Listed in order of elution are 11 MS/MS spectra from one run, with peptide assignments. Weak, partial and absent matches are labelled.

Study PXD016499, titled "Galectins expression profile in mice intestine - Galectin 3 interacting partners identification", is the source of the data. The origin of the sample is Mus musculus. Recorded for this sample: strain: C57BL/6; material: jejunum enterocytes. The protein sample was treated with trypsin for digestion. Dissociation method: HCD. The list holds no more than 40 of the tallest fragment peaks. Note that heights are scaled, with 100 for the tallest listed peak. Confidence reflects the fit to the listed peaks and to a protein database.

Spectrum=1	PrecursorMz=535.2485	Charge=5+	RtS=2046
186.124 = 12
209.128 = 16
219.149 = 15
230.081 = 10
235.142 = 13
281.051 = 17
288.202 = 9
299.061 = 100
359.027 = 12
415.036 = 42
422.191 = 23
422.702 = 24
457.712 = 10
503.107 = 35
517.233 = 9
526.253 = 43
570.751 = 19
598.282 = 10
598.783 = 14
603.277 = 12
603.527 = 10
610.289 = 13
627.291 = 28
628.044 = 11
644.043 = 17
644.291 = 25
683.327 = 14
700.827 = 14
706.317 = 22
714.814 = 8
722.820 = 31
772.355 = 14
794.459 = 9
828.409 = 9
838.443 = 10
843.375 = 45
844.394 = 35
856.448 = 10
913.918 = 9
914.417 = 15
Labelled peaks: none
Peptide call: unidentified

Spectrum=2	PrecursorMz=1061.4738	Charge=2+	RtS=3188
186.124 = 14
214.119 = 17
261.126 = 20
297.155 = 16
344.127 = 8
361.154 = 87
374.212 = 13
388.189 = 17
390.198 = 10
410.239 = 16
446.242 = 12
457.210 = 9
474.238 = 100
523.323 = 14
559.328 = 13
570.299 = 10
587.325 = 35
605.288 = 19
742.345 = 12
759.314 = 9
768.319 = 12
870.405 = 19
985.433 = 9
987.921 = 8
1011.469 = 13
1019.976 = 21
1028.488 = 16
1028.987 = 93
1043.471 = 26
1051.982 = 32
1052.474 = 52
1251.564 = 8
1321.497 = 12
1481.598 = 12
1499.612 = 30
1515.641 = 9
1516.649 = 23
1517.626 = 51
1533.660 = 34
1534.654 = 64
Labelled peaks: a2+ at 186.124, b2+ at 214.119, int M[Oxidation]L at 261.126, b3-CH4SO+ at 297.155, b3-NH3+ at 344.127, b3+ at 361.154, int M[Oxidation]LL at 374.212, y3+ at 390.198, b4-CH4SO+ at 410.239, a4+ at 446.242, b4-NH3+ at 457.210, b4+ at 474.238, b5-CH4SO+ at 523.323, a5+ at 559.328, b5-NH3+ at 570.299, b5+ at 587.325, y5+ at 605.288, y6+ at 742.345, y15-H2O++ at 759.314, y15++ at 768.319, y8+ at 870.405, y9+ at 985.433, parent-H2O++ at 1052.474, y13-H2O+ at 1321.497, y15-H2O+ at 1517.626
Peptide call: NVM[Oxidation]LLPVGSADDGAHSQNEK + an aluminium ion in place of three protons (+23.958 Da) (site open)
Chance of being right: 40%
Close rivals: another sequence or form 60%

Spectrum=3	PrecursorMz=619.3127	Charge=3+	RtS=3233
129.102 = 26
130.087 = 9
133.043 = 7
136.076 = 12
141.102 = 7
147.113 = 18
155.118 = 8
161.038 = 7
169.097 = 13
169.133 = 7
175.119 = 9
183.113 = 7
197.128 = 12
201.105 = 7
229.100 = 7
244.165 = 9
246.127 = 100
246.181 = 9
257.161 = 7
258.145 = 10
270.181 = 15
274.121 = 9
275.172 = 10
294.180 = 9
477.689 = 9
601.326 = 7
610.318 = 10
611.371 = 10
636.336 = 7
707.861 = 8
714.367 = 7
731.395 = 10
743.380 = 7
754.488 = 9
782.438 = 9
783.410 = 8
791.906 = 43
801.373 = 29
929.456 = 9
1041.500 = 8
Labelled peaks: y1-H2O+ at 129.102, y1-NH3+ at 130.087, a1+ at 133.043, int PA-CO at 141.102, y1+ at 147.113, int PA at 169.097, a2+ at 246.127, y2-H2O+ at 257.161, y2-NH3+ at 258.145, b2+ at 274.121, y2+ at 275.172, y12++ at 707.861, y13++ at 743.380, y14++ at 791.906, y7+ at 801.373
Peptide call: C[Carbamidomethyl]IPALD[Carbamidomethyl]SLKPANEDQK
Chance of being right: 35%
Close rivals: another sequence or form 65%

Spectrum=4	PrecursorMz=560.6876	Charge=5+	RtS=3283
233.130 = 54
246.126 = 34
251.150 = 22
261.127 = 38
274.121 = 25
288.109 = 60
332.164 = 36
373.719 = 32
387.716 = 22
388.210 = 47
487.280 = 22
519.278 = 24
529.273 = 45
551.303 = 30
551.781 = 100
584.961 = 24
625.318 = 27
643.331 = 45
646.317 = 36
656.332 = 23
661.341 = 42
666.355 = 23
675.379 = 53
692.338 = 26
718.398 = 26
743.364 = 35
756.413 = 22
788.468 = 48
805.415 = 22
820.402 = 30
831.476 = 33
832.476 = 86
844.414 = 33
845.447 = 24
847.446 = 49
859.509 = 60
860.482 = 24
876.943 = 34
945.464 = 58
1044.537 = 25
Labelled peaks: b2+ at 251.150, b7++ at 387.716, b3+ at 388.210, b4+ at 487.280, y5+ at 519.278, y16+++ at 584.961, b6-H2O+ at 643.331, y6+ at 656.332, b6+ at 661.341, y7+ at 743.364, b7-H2O+ at 756.413, y15++ at 820.402, y8+ at 844.414, y16++ at 876.943, y9+ at 945.464, y10+ at 1044.537
Peptide call: LHHVSSLAW[Oxidation]LDEHTLVTTSHDASVK
Chance of being right: 70%
Close rivals: another sequence or form 30%

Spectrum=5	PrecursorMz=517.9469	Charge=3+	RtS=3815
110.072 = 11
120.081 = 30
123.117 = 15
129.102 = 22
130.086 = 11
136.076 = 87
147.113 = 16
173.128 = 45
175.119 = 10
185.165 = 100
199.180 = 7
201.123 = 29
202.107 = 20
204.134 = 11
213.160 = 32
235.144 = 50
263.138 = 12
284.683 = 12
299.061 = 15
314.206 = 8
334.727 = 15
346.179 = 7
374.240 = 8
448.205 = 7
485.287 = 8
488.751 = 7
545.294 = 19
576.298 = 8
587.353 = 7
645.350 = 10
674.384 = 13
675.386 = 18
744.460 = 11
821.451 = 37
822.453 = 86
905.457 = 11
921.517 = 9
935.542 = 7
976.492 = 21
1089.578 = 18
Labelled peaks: y1-H2O+ at 129.102, y1-NH3+ at 130.086, immonium Y at 136.076, y1+ at 147.113, y2+ at 204.134, a2+ at 235.144, b2+ at 263.138, int SIL at 314.206, y4+ at 448.205, y9++ at 488.751, y10++ at 545.294, y5+ at 576.298, y12++ at 645.350, y8+ at 905.457, y9+ at 976.492, y10+ at 1089.578
Peptide call: VYSILAS[Formyl]TLKDEGK
Chance of being right: 75%
Close rivals: VYSILAST[Formyl]LKDEGK 10%
Taxon: Mus musculus

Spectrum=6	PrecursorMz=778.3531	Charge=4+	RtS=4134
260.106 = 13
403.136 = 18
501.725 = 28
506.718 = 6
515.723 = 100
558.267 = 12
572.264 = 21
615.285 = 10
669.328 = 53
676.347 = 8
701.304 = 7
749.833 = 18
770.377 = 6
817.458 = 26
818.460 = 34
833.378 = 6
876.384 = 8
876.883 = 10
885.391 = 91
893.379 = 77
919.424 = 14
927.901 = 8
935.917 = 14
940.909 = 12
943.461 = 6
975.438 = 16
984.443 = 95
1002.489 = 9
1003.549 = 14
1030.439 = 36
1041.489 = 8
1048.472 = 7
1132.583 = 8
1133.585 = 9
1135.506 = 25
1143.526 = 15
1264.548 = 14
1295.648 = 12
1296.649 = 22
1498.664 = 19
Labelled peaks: int C[Carbamidomethyl]V at 260.106, b4+ at 403.136, b9-H2O++ at 506.718, b9++ at 515.723, b10++ at 572.264, b6+ at 615.285, y5+ at 676.347, y11++ at 701.304, y12++ at 749.833, y15-H2O++ at 876.384, y15-NH3++ at 876.883, y15++ at 885.391, b8+ at 893.379, y7+ at 919.424, y16++ at 935.917, y17-H2O++ at 975.438, y17++ at 984.443, b9+ at 1030.439, y8+ at 1048.472, y9+ at 1135.506, b10+ at 1143.526, y10+ at 1264.548, y12+ at 1498.664
Peptide call: EGGHIVYDHLPTPSSPHESENEEC[Carbamidomethyl]VRI and a sodium ion in place of a proton (+21.982 Da), position not fixed by the fragments
Chance of being right: 90%
Taxon: Mus musculus

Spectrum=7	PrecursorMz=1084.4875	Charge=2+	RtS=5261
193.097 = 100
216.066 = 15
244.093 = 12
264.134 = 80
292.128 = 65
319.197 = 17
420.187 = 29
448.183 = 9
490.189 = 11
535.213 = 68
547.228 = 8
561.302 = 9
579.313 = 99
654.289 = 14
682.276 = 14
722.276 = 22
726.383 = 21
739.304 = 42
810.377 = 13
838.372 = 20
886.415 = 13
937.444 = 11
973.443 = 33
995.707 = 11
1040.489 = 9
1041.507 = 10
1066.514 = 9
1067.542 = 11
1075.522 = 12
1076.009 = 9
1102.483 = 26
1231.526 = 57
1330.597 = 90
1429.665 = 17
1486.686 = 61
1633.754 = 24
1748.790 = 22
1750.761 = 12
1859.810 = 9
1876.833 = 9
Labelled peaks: a1+ at 193.097, int QD at 244.093, a2+ at 264.134, b2+ at 292.128, y3+ at 319.197, b3+ at 420.187, int QDFG at 448.183, b4+ at 535.213, y5-H2O+ at 561.302, y5+ at 579.313, a5+ at 654.289, b5+ at 682.276, b6-NH3+ at 722.276, y6+ at 726.383, b6+ at 739.304, a7+ at 810.377, b7+ at 838.372, y7+ at 886.415, b8+ at 937.444, y8+ at 973.443, y9+ at 1102.483, y10+ at 1231.526, y11+ at 1330.597, y12+ at 1429.665, y13+ at 1486.686, y14+ at 1633.754, y15+ at 1748.790, y16-NH3+ at 1859.810, y16+ at 1876.833
Peptide call: [Carbamidomethyl]-YAQDFGVVEESC[Carbamidomethyl]FPYTAK
Chance of being right: 65%
Close rivals: another sequence or form 35%

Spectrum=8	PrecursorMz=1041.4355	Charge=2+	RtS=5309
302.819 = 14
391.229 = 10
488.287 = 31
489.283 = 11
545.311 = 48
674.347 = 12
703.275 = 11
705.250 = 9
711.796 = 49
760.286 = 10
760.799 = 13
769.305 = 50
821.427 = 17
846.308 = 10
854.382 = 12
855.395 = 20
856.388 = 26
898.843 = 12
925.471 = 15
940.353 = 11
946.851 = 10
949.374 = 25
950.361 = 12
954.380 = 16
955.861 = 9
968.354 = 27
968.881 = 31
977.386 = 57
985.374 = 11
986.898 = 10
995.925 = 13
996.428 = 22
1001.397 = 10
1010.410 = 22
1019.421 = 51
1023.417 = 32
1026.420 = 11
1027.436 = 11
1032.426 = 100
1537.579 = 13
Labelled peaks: y3+ at 391.229, y4+ at 488.287, y5+ at 545.311, y6+ at 674.347, y13-NH3++ at 760.799, y13++ at 769.305, y7+ at 821.427, y16++ at 898.843, y17-H2O++ at 940.353, y17++ at 949.374, parent-H2O++ at 1032.426, b14+ at 1537.579
Peptide call: LATGSDDNC[Carbamidomethyl]AAFFEGPPFK, carrying a calcium ion in place of two protons (+37.947 Da) at an undetermined site
Chance of being right: 40%
Close rivals: another sequence or form 60%

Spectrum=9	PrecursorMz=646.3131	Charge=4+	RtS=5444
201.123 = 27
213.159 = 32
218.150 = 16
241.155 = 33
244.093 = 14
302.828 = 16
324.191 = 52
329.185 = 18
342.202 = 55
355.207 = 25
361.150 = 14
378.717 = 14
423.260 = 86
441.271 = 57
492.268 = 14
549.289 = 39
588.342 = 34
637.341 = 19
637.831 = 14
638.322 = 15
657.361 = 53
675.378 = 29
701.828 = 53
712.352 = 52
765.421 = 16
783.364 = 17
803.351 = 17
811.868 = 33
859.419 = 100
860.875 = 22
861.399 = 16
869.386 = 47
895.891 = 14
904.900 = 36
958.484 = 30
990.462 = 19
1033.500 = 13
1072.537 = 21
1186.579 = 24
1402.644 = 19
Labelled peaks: y2-NH3+ at 201.123, a2+ at 213.159, y2+ at 218.150, b2+ at 241.155, int EN at 244.093, b3-H2O+ at 324.191, b3+ at 342.202, y3+ at 355.207, b4-H2O+ at 423.260, b4+ at 441.271, y4+ at 492.268, y5+ at 549.289, b5+ at 588.342, b6-H2O+ at 657.361, b6+ at 675.378, y12++ at 701.828, y6+ at 712.352, y13++ at 783.364, y14-NH3++ at 803.351, y14++ at 811.868, y7+ at 859.419, y15-NH3++ at 860.875, y15++ at 869.386, y16-H2O++ at 895.891, y16++ at 904.900, y8+ at 958.484, y9+ at 1072.537, y10+ at 1186.579, y12+ at 1402.644
Peptide call: [Acetyl]-VVTVFSVADGYSENNVFYGHHAK
Chance of being right: 90%
Error: -0.2 ppm
Taxon: Mus musculus

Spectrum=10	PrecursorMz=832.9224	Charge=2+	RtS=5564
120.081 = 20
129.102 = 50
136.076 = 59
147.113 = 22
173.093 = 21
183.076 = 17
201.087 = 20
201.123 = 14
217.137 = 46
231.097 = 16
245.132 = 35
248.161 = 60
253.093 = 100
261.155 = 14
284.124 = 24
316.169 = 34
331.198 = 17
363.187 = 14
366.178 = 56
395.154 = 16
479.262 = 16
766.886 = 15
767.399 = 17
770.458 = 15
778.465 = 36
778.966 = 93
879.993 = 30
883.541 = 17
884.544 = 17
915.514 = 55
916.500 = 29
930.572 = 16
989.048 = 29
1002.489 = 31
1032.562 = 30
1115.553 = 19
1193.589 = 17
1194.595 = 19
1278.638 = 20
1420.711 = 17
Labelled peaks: immonium Y at 136.076, a2+ at 217.137, b2+ at 245.132, y2+ at 261.155, b3+ at 316.169, b13++ at 766.886, y13++ at 767.399, y8+ at 1002.489, y10+ at 1278.638, y12+ at 1420.711
Peptide call: MLAAYLYEVSQLKN, carrying a sodium ion in place of a proton (+21.982 Da) at an undetermined site
Chance of being right: 90%
Taxon: Mus musculus

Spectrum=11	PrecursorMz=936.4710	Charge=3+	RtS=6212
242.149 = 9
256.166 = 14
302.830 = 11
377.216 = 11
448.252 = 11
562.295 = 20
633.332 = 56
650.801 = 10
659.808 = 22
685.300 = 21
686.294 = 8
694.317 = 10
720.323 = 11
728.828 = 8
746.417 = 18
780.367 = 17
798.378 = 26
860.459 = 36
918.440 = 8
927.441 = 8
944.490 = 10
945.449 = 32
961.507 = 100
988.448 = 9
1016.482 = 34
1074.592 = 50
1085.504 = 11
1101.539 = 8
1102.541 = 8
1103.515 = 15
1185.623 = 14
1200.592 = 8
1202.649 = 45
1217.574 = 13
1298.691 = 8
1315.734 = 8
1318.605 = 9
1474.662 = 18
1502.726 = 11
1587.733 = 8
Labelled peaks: int LQ at 242.149, y3+ at 377.216, y4+ at 448.252, y5+ at 562.295, y6+ at 633.332, b12-H2O++ at 650.801, b12++ at 659.808, b6+ at 685.300, b13-H2O++ at 694.317, y7+ at 746.417, b7-H2O+ at 780.367, b7+ at 798.378, y8+ at 860.459, b8-H2O+ at 927.441, b8+ at 945.449, y9+ at 961.507, b9+ at 1016.482, y10+ at 1074.592, b10-H2O+ at 1085.504, b10+ at 1103.515, y11-NH3+ at 1185.623, y11+ at 1202.649, y12+ at 1315.734, b12+ at 1318.605, b14-H2O+ at 1474.662, b15-H2O+ at 1587.733
Peptide call: [Formyl]-FAAEHTIFASNTSSLQITNIANATTR
Chance of being right: 80%
Close rivals: another sequence or form 20%